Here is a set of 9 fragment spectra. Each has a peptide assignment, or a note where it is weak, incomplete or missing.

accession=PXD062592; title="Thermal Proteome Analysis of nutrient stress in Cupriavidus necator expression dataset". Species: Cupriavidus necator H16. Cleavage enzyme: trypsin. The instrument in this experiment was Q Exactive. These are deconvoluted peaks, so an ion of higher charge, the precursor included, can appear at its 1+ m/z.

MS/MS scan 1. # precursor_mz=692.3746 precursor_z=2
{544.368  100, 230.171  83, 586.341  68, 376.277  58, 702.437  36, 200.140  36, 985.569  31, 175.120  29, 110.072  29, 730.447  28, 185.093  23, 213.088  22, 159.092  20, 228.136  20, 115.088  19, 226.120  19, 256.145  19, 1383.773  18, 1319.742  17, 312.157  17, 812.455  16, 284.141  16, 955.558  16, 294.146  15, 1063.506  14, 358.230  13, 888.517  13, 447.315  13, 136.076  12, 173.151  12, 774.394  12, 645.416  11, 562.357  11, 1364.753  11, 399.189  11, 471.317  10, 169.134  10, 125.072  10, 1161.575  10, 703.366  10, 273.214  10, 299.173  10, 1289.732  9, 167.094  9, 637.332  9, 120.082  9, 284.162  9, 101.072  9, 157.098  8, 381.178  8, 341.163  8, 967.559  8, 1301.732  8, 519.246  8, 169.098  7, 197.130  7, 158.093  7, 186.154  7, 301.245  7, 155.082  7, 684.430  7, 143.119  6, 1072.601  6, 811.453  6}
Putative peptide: DPVSPWGTPAK[+229.1629] (0.99)
Fragment ions: 159.09 -> imm. W; 169.10 -> int(PA); 169.13 -> int(PV-CO); 185.09 -> a2; 197.13 -> int(PV); 213.09 -> b2; 230.17 -> whole tag; 256.15 -> int(PW-CO); 284.14 -> int(PW); 284.16 -> a3; 294.15 -> b3-H2O; 312.16 -> b3; 341.16 -> int(PWG); 376.28 -> y1; 381.18 -> b4-H2O; 399.19 -> b4; 447.32 -> y2; 544.37 -> y3; 586.34 -> y9++; 645.42 -> y4; 684.43 -> y5-H2O; 702.44 -> y5; 888.52 -> y6; 967.56 -> y7-H2O; 985.57 -> y7; 1072.60 -> y8

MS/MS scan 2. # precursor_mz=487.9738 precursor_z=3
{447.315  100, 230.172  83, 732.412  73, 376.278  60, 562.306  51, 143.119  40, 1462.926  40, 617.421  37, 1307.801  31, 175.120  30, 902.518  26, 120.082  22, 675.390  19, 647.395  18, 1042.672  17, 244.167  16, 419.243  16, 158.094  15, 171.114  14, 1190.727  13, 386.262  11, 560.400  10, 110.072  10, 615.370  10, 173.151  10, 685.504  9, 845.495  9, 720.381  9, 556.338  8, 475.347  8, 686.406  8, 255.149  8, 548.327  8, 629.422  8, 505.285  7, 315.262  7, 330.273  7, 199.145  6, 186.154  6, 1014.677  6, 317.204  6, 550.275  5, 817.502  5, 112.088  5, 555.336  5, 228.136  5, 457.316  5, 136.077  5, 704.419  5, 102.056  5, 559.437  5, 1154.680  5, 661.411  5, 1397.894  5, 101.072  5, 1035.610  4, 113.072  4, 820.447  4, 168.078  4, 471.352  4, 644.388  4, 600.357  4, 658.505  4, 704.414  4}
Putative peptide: [+229.1629]-STSGIGLGIAK[+229.1629] (0.99)
Fragment ions: 228.14 -> int(GIG); 230.17 -> whole tag; 317.20 -> b1; 376.28 -> y1; 447.32 -> y2; 505.29 -> b3; 560.40 -> y3; 562.31 -> b4; 617.42 -> y4; 647.40 -> a5; 675.39 -> b5; 704.42 -> a6; 732.41 -> b6; 817.50 -> a7; 845.50 -> b7; 902.52 -> b8

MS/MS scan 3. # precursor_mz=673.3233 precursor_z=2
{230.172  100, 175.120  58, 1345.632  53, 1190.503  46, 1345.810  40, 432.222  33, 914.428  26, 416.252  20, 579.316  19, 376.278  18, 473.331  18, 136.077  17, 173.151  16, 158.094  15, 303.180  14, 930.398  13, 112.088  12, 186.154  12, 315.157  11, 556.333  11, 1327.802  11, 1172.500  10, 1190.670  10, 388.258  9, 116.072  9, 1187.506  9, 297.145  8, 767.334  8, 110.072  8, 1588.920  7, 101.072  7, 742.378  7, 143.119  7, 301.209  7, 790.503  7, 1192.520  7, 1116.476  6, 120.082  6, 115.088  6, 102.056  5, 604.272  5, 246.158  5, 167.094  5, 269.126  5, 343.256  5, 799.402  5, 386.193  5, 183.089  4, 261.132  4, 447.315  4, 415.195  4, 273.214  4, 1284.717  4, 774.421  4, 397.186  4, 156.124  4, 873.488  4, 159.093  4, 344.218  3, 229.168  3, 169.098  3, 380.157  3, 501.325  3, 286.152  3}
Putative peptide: [+229.1629]-WYYGDQ[+0.9840]QR (0.95)
Fragment ions: 101.07 -> imm. Q; 112.09 -> imm. R-NH3; 136.08 -> imm. Y; 158.09 -> y1-NH3; 159.09 -> imm. W; 175.12 -> y1; 230.17 -> whole tag; 286.15 -> y2-NH3; 303.18 -> y2; 388.26 -> a1; 415.20 -> y3-NH3; 416.25 -> b1; 432.22 -> y3; 579.32 -> b2; 604.27 -> y5; 742.38 -> b3; 767.33 -> y6; 799.40 -> b4; 914.43 -> b5; 930.40 -> y7

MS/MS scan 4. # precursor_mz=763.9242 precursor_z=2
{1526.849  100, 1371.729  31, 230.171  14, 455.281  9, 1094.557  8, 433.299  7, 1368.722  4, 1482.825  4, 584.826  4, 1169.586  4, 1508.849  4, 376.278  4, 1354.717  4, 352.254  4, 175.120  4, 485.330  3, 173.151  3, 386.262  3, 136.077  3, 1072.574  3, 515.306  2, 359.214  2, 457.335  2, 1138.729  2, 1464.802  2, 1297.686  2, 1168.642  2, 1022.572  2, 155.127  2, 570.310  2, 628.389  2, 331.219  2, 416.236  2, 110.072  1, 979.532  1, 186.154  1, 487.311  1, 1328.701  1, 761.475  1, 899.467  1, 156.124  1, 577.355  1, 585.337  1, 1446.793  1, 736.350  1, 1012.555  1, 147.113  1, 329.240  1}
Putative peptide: [+229.1629]-EGVITVEDGK[+229.1629] and a sodium ion in place of a proton (+21.982 Da), position not fixed by the fragments (0.90)
Fragment ions: 230.17 -> whole tag; 331.22 -> a1; 359.21 -> b1; 376.28 -> y1; 416.24 -> b2; 433.30 -> y2; 487.31 -> a3; 515.31 -> b3; 570.31 -> y3; 584.83 -> y9++; 628.39 -> b4; 899.47 -> y6; 1012.56 -> y7; 1094.56 -> b8; 1168.64 -> y9; 1526.85 -> parent

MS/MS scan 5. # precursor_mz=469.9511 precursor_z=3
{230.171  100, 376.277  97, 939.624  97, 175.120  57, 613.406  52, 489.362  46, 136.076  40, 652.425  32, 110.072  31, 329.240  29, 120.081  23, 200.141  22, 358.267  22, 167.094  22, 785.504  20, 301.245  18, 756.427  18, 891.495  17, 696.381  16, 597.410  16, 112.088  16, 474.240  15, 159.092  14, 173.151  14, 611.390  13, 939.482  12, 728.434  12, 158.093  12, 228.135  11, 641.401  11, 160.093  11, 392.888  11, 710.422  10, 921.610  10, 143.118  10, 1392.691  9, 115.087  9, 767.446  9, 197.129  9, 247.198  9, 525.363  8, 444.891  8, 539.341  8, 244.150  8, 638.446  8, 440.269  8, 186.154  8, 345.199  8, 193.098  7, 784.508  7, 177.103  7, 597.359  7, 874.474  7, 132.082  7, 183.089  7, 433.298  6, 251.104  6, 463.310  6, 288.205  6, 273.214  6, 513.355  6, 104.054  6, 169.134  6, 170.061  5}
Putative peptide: K[+229.1629]PWDYLK[+229.1629] (0.50); or [+229.1629]-KPWDYLK[+229.1629] (0.15)
Fragment ions, taking the likeliest candidate: 136.08 -> imm. Y; 159.09 -> imm. W; 230.17 -> whole tag; 358.27 -> y1-H2O; 376.28 -> y1; 489.36 -> y2; 613.41 -> a3; 641.40 -> b3; 652.43 -> y3; 728.43 -> a4; 756.43 -> b4; 767.45 -> y4

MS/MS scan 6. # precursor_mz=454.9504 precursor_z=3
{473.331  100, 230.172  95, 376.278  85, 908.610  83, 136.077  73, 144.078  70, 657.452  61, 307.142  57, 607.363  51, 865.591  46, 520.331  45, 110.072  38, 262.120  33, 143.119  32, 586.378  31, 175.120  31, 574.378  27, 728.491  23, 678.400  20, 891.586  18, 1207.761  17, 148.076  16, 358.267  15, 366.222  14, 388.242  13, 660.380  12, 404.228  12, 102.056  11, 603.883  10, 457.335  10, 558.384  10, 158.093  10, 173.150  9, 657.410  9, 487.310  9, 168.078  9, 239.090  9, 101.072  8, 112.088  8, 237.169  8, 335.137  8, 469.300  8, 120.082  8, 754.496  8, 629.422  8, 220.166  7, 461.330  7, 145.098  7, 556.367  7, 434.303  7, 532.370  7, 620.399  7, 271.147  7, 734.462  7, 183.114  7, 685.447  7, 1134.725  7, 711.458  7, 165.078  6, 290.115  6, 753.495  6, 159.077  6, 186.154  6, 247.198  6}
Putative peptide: K[+229.1629]VEVASSGK[+229.1629] (0.55); or [+229.1629]-KVEVASSGK[+229.1629] (0.40)
Fragment ions, taking the likeliest candidate: 102.06 -> imm. E; 220.17 -> b2-H2O++; 230.17 -> whole tag; 358.27 -> y1-H2O; 376.28 -> y1; 457.34 -> b2; 520.33 -> y3; 558.38 -> a3; 586.38 -> b3; 607.36 -> y4; 657.45 -> a4; 678.40 -> y5; 685.45 -> b4

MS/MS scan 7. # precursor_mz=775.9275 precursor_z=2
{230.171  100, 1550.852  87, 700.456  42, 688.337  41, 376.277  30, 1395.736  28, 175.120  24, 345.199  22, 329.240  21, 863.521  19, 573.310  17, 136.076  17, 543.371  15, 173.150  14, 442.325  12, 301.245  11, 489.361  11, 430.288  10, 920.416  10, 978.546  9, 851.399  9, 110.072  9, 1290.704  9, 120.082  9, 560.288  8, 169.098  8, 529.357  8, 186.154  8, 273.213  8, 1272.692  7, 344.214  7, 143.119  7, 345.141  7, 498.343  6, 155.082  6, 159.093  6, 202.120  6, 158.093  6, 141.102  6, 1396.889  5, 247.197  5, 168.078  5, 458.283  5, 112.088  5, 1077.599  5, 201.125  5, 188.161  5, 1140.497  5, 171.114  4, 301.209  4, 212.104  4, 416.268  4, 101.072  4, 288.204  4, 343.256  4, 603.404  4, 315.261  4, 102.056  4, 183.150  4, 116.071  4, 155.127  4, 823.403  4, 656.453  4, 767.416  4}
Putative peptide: [+229.1629]-DLDDYPNLK[+229.1629] (0.99)
Fragment ions: 136.08 -> imm. Y; 230.17 -> whole tag; 345.20 -> b1; 376.28 -> y1; 430.29 -> a2; 458.28 -> b2; 489.36 -> y2; 573.31 -> b3; 603.40 -> y3; 688.34 -> b4; 700.46 -> y4; 767.42 -> parent-NH3++; 823.40 -> a5; 851.40 -> b5; 863.52 -> y5; 978.55 -> y6; 1550.85 -> parent

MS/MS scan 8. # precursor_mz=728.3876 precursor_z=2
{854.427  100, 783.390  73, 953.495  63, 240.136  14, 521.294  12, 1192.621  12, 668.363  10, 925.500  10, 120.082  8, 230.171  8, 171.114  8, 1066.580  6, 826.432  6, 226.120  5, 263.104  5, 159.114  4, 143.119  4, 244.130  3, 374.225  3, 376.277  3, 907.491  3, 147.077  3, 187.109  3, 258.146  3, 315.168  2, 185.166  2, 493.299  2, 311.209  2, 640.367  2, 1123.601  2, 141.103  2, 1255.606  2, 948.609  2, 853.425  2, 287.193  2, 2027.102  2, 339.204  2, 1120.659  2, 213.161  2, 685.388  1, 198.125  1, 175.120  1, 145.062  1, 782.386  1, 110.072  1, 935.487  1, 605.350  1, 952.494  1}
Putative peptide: [+229.1629]-GSFFDAVIGSVAG (0.99)
Fragment ions: 120.08 -> imm. F; 143.12 -> int(AV-CO); 145.06 -> int(GS); 147.08 -> y2; 159.11 -> int(SV-CO); 171.11 -> int(AV); 185.17 -> int(VI-CO); 187.11 -> int(SV); 213.16 -> int(VI); 226.12 -> int(GSV-H2O); 230.17 -> whole tag; 240.14 -> int(IGS-H2O); 244.13 -> int(GSV); 258.15 -> int(IGS); 263.10 -> int(FD); 287.19 -> b1; 315.17 -> y4-H2O; 374.23 -> b2; 493.30 -> a3; 521.29 -> b3; 640.37 -> a4; 668.36 -> b4; 783.39 -> b5; 826.43 -> a6; 854.43 -> b6; 925.50 -> a7; 935.49 -> y10; 953.50 -> b7; 1066.58 -> b8; 1123.60 -> b9; 1192.62 -> b10-H2O

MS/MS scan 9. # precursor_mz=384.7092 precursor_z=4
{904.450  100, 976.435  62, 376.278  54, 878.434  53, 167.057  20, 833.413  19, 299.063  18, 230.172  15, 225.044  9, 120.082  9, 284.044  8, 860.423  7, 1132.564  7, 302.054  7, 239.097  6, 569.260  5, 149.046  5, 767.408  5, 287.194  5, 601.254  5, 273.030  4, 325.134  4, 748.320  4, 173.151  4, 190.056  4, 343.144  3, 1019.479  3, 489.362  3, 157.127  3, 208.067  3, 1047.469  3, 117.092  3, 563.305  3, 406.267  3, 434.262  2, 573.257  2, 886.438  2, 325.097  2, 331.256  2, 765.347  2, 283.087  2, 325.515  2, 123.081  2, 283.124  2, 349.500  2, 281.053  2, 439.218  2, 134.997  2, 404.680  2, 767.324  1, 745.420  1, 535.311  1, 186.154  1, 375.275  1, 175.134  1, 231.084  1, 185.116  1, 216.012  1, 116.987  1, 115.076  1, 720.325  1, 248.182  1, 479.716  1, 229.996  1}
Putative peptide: [+229.1629]-GFEFIDAIK[+229.1629] and a calcium ion in place of two protons (+37.947 Da), position not fixed by the fragments (0.90)
Fragment ions: 120.08 -> imm. F; 230.17 -> whole tag; 287.19 -> b1; 376.28 -> y1; 406.27 -> a2; 434.26 -> b2; 489.36 -> y2; 573.26 -> a3; 601.25 -> b3; 720.33 -> a4; 748.32 -> b4; 976.44 -> b6; 1019.48 -> a7; 1047.47 -> b7